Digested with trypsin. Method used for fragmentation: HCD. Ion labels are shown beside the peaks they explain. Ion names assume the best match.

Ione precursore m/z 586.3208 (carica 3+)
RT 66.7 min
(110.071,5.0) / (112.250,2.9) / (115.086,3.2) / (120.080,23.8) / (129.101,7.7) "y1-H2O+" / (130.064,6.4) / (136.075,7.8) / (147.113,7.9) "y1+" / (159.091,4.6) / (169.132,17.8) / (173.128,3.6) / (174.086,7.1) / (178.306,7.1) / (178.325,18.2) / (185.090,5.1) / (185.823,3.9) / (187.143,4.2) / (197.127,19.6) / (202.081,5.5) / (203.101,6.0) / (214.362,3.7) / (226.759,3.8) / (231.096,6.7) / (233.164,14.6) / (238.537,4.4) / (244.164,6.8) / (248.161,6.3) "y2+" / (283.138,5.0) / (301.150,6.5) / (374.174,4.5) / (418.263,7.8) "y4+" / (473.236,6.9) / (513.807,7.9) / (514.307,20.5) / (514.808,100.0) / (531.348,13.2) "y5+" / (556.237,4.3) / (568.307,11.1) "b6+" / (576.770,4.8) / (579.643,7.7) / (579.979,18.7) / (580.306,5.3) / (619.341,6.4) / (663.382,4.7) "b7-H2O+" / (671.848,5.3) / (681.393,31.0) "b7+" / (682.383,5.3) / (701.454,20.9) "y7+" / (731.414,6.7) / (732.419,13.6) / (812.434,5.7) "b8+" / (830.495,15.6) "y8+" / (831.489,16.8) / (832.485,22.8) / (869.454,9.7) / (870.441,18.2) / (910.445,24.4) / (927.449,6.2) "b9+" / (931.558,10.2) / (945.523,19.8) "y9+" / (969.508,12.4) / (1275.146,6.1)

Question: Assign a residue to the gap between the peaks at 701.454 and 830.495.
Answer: The gap comes to 129.041. The residue that fits is glutamate (E), residue mass 129.043.

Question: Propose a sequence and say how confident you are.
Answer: KPSTPGLMDEGLLAVTK
Chance of being right: 99%

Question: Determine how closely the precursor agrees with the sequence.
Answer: The error is -2.0 ppm, given a calculated m/z of 586.3220.

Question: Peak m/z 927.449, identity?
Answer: At m/z 927.449: b9+, corresponding to the first 9 residues (KPSTPGLMD), charge 1+.

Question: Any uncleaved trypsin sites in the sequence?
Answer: No missed cleavages.

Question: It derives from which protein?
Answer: EamA domain-containing protein (FGENESH: predicted gene_3.184, A0A0K3CB62, Rhodotorula toruloides), residues 148 to 164 (other genes whose proteins hold it: 1).